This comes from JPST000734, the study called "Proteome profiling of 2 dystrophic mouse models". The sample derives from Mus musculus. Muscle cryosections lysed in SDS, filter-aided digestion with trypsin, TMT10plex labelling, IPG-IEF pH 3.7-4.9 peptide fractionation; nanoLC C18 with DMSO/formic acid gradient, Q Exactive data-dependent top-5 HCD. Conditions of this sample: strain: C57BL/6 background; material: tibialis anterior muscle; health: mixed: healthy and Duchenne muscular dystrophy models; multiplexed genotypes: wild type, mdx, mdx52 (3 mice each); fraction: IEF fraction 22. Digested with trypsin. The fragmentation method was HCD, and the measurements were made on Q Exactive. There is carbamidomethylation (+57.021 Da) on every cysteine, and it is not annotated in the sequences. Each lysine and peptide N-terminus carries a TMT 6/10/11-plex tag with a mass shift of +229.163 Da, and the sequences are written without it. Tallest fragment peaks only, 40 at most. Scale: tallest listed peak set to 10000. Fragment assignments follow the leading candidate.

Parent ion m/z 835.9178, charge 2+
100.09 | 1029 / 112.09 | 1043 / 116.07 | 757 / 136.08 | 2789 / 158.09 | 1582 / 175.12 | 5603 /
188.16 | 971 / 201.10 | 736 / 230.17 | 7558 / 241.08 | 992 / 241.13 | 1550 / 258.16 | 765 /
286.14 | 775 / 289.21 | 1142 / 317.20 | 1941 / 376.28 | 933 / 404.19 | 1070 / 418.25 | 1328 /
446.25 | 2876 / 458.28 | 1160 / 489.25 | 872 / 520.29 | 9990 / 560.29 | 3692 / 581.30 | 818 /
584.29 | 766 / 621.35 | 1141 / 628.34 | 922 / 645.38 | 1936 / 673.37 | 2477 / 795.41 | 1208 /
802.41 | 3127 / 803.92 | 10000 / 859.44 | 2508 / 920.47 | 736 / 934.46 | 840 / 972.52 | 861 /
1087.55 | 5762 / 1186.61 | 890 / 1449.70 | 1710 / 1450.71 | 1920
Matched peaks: y1 +R 175.12 | y4 +VYM[Oxidation] 584.29 | b1 +S 317.20 | b2 +E 446.25 | b3 +N 560.29 | b4 +L 673.37 | b5 +E 802.41 | b6 +G 859.44 | b7 +L 972.52 | b8 +D 1087.55 | b9 +V 1186.61 | y1-NH3 158.09 | y2-CH4SO 258.16 | y4-CH4SO 520.29 | y8-CH4SO 934.46 | a1 289.21 | a2 418.25 | a4 645.38 | precursor-CH4SO²⁺ 803.92 | int. GLD 286.14 | Imm-R-NH3 112.09 | Imm-Y 136.08 | whole tag 230.17
Rank 1: SENLEGLDVYM[Oxidation]R, probability 0.99
Monoisotopic mass: 1669.8184 Da | Intensity explained: 79% | Backbone bonds with an ion: 10 of 11 | Protein: Protein SAAL1 (Saal1, Q9D2C2) | Protein positions: 258-269 | Taxon: Mus musculus